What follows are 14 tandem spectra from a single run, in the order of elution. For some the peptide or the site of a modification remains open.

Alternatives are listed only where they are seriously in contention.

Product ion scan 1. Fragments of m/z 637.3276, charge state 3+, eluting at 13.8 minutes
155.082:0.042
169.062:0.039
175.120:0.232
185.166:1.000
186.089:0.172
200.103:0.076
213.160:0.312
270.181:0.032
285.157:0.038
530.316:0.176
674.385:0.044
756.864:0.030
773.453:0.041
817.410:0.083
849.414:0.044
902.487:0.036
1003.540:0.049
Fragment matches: y1 175.120 | y4 530.316 | y14++ 756.864 | y16++ 849.414 | b2 213.160 | b3 270.181 | y16-CH4SO++ 817.410 | a2 185.166 | GQ internal 186.089 | QA internal 200.103 | VGQ internal 285.157
Top hit: IVGQAAM(ox)EHAAGLDAQRR
Confidence: very likely, 90%
Competing matches: none in contention

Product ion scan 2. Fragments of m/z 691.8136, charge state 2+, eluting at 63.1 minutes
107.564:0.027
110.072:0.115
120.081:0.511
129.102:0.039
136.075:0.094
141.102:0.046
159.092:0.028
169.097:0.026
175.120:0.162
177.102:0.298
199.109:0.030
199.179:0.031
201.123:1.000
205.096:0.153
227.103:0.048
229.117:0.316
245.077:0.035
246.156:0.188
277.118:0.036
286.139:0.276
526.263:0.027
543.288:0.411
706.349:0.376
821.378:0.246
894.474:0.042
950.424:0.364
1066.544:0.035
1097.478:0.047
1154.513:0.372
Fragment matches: y1 175.120 | y2 246.156 | y5 543.288 | y6 706.349 | y7 821.378 | y8 950.424 | y9 1097.478 | y10 1154.513 | b2 229.117 | b3 286.139 | y5-NH3 526.263 | a2 201.123 | PA-CO internal 141.102 | PA internal 169.097 | GF-CO internal 177.102 | GF internal 205.096 | ED internal 245.077 | FE internal 277.118 | F immonium 120.081 | Y immonium 136.075
Top hit: DIGFEDYPAEAR
Confidence: near certain, 99%
Competing matches: none in contention

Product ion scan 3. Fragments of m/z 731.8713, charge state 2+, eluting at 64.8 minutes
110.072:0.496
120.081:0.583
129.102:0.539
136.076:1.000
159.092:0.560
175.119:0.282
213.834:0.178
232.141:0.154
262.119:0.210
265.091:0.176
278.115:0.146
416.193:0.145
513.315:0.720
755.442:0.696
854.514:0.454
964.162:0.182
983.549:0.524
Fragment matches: y1 175.119 | y2 232.141 | y5 513.315 | y7 755.442 | y8 854.514 | y9 983.549 | b3 262.119 | b5-CH4SO 416.193 | F immonium 120.081
Top hit: FGGAM(ox)EVLEPALGR
Confidence: very likely, 95%
Competing matches: FGGAM(ox)EVLEPGIAR [long shot, 5%]
More than one sequence is compatible with the scan.

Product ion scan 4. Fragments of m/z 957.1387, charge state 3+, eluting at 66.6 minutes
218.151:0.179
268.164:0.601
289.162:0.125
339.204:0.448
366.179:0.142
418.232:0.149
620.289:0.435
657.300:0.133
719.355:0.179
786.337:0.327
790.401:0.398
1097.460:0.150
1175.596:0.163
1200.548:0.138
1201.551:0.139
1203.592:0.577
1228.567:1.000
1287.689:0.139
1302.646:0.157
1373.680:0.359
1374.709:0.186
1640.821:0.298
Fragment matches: y2 218.151 | y4 418.232 | y6 620.289 | y7 719.355 | y8 790.401 | y12 1203.592 | y13 1302.646 | y14 1373.680 | y17 1640.821 | b7 657.300 | b8 786.337 | b12 1228.567 | b11-H2O 1097.460 | PAVA internal 339.204
Top hit: RGDADAAENQSLPAVAVGDQLAVSDAEAK isolated at M+1
Confidence: very likely, 90%
Competing matches: none in contention

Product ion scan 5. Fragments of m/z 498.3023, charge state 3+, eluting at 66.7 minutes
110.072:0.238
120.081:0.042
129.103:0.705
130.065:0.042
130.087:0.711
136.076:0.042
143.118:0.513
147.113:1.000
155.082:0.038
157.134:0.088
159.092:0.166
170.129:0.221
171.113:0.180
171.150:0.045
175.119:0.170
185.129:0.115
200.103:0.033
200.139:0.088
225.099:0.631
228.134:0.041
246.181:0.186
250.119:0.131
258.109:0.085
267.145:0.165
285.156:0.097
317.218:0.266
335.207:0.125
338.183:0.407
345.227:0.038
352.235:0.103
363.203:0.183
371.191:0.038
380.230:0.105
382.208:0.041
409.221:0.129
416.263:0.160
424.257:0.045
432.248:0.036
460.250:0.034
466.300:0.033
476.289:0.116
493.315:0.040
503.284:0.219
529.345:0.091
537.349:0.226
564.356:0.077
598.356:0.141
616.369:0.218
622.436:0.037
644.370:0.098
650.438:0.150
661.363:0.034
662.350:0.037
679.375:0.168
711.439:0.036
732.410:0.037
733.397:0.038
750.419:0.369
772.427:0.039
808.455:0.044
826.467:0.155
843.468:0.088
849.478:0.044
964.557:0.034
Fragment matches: y1 175.119 | y4 416.263 | y5 529.345 | y6 644.370 | y7 772.427 | y8 843.468 | b5 537.349 | b6 650.438 | b9 964.557 | b7-H2O++ 352.235 | a6 622.436
Top hit: RPVALIAQDLGLAR
Confidence: very likely, 90%
Competing matches: none in contention

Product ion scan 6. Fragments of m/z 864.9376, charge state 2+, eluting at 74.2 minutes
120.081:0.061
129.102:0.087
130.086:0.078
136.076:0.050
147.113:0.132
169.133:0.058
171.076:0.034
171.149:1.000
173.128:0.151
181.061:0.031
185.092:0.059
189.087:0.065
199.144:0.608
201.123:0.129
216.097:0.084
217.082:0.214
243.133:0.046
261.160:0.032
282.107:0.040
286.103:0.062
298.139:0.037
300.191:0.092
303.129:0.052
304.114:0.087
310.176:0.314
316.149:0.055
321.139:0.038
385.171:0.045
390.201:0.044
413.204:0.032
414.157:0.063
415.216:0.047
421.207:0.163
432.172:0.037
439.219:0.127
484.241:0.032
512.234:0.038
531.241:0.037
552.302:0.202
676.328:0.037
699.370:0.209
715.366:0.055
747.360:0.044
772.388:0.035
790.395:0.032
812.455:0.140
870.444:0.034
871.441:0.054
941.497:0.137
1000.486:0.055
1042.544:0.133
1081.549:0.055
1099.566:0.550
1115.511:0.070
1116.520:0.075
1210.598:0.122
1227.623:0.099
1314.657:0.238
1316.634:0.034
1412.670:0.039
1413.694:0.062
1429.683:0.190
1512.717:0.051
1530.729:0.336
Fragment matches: y1 147.113 | y2 310.176 | y3 439.219 | y4 552.302 | y5 699.370 | y6 812.455 | y7 941.497 | y8 1042.544 | y9 1099.566 | y10 1227.623 | y11 1314.657 | y12 1429.683 | y13 1530.729 | b2 199.144 | b3 300.191 | b4 415.216 | y1-H2O 129.102 | y1-NH3 130.086 | y3-H2O 421.207 | y9-H2O 1081.549 | y10-NH3 1210.598 | y13-H2O 1512.717 | b5-H2O 484.241 | a2 171.149 | VT-CO internal 173.128 | TD-CO internal 189.087 | VT internal 201.123 | SQ internal 216.097 | TD internal 217.082 | EL internal 243.133 | LF internal 261.160 | TDS-H2O internal 286.103 | VTD-H2O internal 298.139 | TDS internal 304.114 | VTD internal 316.149 | ELF internal 390.201 | TDSQ internal 432.172 | F immonium 120.081 | Y immonium 136.076
Top hit: VVTDSQGTELFLEYK
Confidence: near certain, 99%
Competing matches: none in contention

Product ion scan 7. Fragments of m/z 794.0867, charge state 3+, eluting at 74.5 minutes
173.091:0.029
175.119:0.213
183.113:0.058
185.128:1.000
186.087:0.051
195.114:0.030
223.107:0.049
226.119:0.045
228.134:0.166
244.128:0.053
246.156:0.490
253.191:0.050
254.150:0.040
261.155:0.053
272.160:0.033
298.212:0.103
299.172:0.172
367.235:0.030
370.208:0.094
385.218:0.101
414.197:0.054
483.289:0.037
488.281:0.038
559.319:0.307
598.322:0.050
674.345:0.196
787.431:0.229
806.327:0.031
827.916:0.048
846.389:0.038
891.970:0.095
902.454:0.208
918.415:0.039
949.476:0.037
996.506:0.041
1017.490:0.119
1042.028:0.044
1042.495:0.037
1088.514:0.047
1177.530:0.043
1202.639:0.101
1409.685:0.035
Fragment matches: y1 175.119 | y2 246.156 | y4 488.281 | y5 559.319 | y6 674.345 | y7 787.431 | y8 902.454 | y9 1017.490 | y10 1088.514 | y15++ 827.916 | y16++ 891.970 | y17++ 949.476 | y19++ 1042.028 | b2 185.128 | b3 298.212 | b5 483.289 | b6 598.322 | y7-H2O++ 385.218 | NA internal 186.087 | LN internal 228.134 | DK internal 244.128 | ALN internal 299.172 | ALNA internal 370.208 | LNAD internal 414.197
Top hit: IALNADKPLREAADDIDAIEAR
Confidence: near certain, 99%
Competing matches: none in contention

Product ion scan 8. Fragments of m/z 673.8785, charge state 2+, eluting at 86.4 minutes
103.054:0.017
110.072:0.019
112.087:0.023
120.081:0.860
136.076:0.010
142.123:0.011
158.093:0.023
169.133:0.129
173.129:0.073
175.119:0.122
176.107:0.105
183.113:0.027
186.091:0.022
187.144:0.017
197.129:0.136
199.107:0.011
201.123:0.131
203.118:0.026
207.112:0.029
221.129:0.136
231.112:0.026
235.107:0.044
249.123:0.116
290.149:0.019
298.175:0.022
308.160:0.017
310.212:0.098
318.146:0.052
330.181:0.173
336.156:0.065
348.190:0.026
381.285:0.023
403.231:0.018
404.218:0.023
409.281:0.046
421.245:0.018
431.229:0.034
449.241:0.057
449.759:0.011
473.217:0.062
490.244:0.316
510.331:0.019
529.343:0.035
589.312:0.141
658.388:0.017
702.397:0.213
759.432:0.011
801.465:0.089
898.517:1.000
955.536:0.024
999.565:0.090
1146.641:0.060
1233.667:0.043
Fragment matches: y1 175.119 | y4 490.244 | y5 589.312 | y6 702.397 | y7 801.465 | y8 898.517 | y8++ 449.759 | y9 999.565 | y10 1146.641 | y11 1233.667 | b2 201.123 | b3 348.190 | b4 449.241 | y1-NH3 158.093 | y4-NH3 473.217 | b2-H2O 183.113 | b3-H2O 330.181 | b4-H2O 431.229 | a2 173.129 | a4 421.245 | PV-CO internal 169.133 | PV internal 197.129 | TP internal 199.107 | SF-CO internal 207.112 | FT-CO internal 221.129 | FT-H2O internal 231.112 | SF internal 235.107 | FT internal 249.123 | TPV internal 298.175 | PVL internal 310.212 | SFT-H2O internal 318.146 | SFT internal 336.156 | PVLV internal 409.281 | R-NH3 immonium 112.087 | F immonium 120.081
Top hit: ISFTPVLVPMSR
Confidence: very likely, 90%
Competing matches: none in contention

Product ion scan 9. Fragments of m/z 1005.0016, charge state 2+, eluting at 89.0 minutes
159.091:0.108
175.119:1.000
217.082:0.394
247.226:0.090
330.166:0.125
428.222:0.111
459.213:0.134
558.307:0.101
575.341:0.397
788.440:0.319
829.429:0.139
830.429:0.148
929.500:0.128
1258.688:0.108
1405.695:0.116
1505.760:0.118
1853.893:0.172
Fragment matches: y1 175.119 | y4 575.341 | y11 1258.688 | b2 217.082 | b3 330.166 | b4 459.213 | y7-NH3 829.429 | y7-NH3 iso1 830.429
Top hit: SEIEEYAELVAAEPFRR
Confidence: very likely, 90%
Competing matches: none in contention

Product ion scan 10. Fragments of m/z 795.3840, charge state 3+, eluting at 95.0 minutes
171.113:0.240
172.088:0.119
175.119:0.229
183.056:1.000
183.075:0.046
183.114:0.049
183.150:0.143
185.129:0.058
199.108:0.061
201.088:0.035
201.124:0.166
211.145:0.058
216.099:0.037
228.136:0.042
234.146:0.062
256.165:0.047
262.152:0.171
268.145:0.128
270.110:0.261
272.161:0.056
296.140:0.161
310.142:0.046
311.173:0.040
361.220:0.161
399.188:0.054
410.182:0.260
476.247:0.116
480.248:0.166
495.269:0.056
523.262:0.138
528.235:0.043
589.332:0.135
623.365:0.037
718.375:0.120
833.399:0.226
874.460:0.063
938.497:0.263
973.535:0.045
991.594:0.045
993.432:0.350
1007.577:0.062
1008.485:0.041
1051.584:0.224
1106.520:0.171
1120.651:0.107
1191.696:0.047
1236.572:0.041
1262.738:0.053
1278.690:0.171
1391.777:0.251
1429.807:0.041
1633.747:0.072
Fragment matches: y1 175.119 | y2 262.152 | y3 361.220 | y4 476.247 | y5 589.332 | y6 718.375 | y7 833.399 | y8 993.432 | y9 1106.520 | y14 1633.747 | b2 171.113 | b3 272.161 | PGD internal 270.110 | PTEA internal 399.188 | PGDPL internal 480.248 | PTEAE internal 528.235
Top hit: GLTPGDPLPTEAELC(cam)DELDVSR
Confidence: near certain, 99%
Competing matches: none in contention

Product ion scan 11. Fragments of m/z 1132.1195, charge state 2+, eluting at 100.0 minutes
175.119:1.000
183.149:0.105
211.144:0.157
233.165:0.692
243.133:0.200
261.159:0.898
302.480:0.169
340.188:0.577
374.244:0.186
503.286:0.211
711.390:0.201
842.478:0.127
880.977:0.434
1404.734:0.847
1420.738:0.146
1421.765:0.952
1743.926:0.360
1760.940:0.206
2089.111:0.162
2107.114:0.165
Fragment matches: y1 175.119 | y13 1421.765 | y13++ 711.390 | y16 1760.940 | y16++ 880.977 | b2 261.159 | b3 374.244 | b4 503.286 | b19 2089.111 | y13-NH3 1404.734 | y16-NH3 1743.926 | a2 233.165 | PL-CO internal 183.149 | PL internal 211.144 | IE internal 243.133 | IEP internal 340.188
Top hit: FIIEPLEPGFGYTIGNALRR
Confidence: very likely, 90%
Competing matches: none in contention

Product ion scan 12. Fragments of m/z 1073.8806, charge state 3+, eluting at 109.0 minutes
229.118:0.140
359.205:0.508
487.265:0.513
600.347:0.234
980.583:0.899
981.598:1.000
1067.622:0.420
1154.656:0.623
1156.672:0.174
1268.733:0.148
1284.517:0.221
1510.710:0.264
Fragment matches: y3 359.205 | y5 487.265 | y6 600.347 | y10 980.583 | y11 1067.622 | y12 1154.656 | VE internal 229.118
Top hit: RFDSGQSFNDEIISGAVELSSPGLIIGAPSR
Confidence: toss-up, 60%
Competing matches: none in contention

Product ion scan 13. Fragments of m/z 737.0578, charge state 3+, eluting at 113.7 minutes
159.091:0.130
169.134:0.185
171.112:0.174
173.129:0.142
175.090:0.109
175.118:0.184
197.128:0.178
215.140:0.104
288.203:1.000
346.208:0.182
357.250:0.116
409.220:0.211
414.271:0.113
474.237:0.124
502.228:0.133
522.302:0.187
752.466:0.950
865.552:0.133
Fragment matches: y3 357.250 | y4 414.271 | y8 752.466 | y9 865.552 | a2 175.090
Top hit: MAEGIPVEGMESLLPAVAGPLK
Confidence: toss-up, 60%
Competing matches: none in contention

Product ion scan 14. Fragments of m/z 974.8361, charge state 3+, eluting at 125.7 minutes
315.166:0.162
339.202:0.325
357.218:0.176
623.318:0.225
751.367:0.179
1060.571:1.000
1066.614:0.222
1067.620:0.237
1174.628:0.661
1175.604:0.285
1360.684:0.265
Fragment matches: y5 623.318 | y6 751.367 | y9 1060.571 | y10 1174.628 | y11 1360.684 | b4 357.218 | b4-H2O 339.202
Top hit: AITAATDVPVLVM(ox)TYWNPVLQYGIDR
Confidence: toss-up, 60%
Competing matches: none in contention

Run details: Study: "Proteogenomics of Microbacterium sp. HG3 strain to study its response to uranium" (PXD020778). The sample comes from Microbacterium sp. Conditions of this sample: strain: HG3. The peptides come from proteins digested with trypsin. The instrument was Q Exactive HF.